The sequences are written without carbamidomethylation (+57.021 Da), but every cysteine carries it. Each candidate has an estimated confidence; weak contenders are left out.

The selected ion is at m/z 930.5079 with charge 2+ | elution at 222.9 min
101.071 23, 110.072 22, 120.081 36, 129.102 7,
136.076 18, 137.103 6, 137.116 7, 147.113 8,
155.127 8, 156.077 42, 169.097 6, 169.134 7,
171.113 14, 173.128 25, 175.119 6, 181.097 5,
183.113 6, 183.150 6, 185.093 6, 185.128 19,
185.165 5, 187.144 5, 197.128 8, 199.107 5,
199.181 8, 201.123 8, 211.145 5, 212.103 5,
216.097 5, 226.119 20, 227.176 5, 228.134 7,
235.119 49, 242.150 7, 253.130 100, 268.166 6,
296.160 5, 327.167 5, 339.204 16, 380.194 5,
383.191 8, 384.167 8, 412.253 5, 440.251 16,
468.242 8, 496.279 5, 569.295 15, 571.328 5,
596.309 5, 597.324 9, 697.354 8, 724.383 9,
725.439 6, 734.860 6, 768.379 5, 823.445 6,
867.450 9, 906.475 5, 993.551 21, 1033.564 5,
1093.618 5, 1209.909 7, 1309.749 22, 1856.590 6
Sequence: TPQIEQAVGIVGAVIMPH [0.99]
Precursor error: +2.0 ppm | Source protein: Natural resistance-associated macrophage protein 2 (SLC11A2, P49281) | Residues: 250-267 | Protein's organism: Homo sapiens | Order not shown by the fragments: T1-P2, G9-I10, G12-I15
Peaks accounted for:
101.071 23 <Q immonium>, 110.072 22 <H immonium>, 120.081 36 <?>, 129.102 7 <?>,
136.076 18 <?>, 137.103 6 <?>, 137.116 7 <?>, 147.113 8 <?>,
155.127 8 <?>, 156.077 42 <y1>, 169.097 6 <?>, 169.134 7 <?>,
171.113 14 <a2>, 173.128 25 <?>, 175.119 6 <?>, 181.097 5 <b2-H2O>,
183.113 6 <?>, 183.150 6 <?>, 185.093 6 <?>, 185.128 19 <?>,
185.165 5 <?>, 187.144 5 <?>, 197.128 8 <?>, 199.107 5 <b2>,
199.181 8 <?>, 201.123 8 <?>, 211.145 5 <?>, 212.103 5 <?>,
216.097 5 <?>, 226.119 20 <?>, 227.176 5 <?>, 228.134 7 <internal-AVG>,
235.119 49 <y2-H2O>, 242.150 7 <?>, 253.130 100 <y2>, 268.166 6 <?>,
296.160 5 <?>, 327.167 5 <b3>, 339.204 16 <internal-PQI>, 380.194 5 <?>,
383.191 8 <?>, 384.167 8 <y3>, 412.253 5 <a4>, 440.251 16 <b4>,
468.242 8 <internal-PQIE>, 496.279 5 <?>, 569.295 15 <b5>, 571.328 5 <?>,
596.309 5 <?>, 597.324 9 <?>, 697.354 8 <b6>, 724.383 9 <y7>,
725.439 6 <?>, 734.860 6 <?>, 768.379 5 <b7>, 823.445 6 <y8>,
867.450 9 <b8>, 906.475 5 <b9-H2O>, 993.551 21 <y10>, 1033.564 5 <?>,
1093.618 5 <?>, 1209.909 7 <?>, 1309.749 22 <?>, 1856.590 6 <?>

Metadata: The sample is from Homo sapiens. Conditions of this sample: material: formalin-fixed paraffin-embedded tumor tissue; clinical group: diffuse large B-cell lymphoma; mixed: patient tumor and super-SILAC cell line standard; extract: tryptic peptides, strong anion exchange fractionation. Ions fragmented via HCD.